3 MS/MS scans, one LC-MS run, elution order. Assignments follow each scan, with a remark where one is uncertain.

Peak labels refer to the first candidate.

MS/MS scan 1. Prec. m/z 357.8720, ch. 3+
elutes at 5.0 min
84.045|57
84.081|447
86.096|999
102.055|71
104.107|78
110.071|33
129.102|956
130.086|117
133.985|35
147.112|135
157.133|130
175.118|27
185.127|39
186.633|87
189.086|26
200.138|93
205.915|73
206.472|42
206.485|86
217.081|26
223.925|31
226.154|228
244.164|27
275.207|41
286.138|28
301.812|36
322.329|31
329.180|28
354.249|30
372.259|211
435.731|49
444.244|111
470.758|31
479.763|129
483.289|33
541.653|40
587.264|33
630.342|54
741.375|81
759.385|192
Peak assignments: y1 +K at 147.112 | y2 +K at 275.207 | y3 +P at 372.259 | y3^2 at 186.633 | y5 +EE at 630.342 | y6 +E at 759.385 | y7^2 +K at 444.244 | y8^2 +A at 479.763 | b2 +LA at 185.127 | y1-18 at 129.102 | y1-17 at 130.086 | y3-18 at 354.249 | y4-18 at 483.289 | y6-18 at 741.375 | y7-17^2 at 435.731 | y8-18^2 at 470.758 | a2 at 157.133 | internal AK at 200.138 | internal PK at 226.154 | internal AKE at 329.180 | imm. E-18 at 84.045 | imm. K-17 at 84.081 | imm. L/I at 86.096 | imm. E at 102.055
Proposed peptide: LAKEEEPKK
Estimated probability: 0.99
Elemental formula: C47H82N12O16
Organism: Mus musculus

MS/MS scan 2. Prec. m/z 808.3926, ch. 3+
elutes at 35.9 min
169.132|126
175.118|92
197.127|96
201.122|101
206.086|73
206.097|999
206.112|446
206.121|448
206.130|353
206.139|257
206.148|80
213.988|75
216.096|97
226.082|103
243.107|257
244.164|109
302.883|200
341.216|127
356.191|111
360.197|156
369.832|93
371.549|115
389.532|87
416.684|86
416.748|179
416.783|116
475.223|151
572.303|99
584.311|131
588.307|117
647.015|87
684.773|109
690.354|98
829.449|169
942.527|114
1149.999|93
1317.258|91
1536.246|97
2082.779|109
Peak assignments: no assignments
Proposed peptide: none found

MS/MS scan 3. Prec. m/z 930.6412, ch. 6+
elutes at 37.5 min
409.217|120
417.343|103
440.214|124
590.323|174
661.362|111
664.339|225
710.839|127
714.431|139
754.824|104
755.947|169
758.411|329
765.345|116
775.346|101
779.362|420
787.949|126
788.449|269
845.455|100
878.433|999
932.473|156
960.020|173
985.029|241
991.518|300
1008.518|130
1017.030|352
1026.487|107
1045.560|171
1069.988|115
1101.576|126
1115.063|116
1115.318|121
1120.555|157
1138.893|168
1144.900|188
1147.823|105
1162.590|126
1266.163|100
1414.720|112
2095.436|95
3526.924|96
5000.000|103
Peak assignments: no assignments
Proposed peptide: none found

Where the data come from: Material from Mus musculus was analysed. The sample: genotype: wild type; treatment: anti-DBT antibody pull-down. Cleavage enzyme: trypsin. Note that the data were acquired on Q Exactive with HCD fragmentation.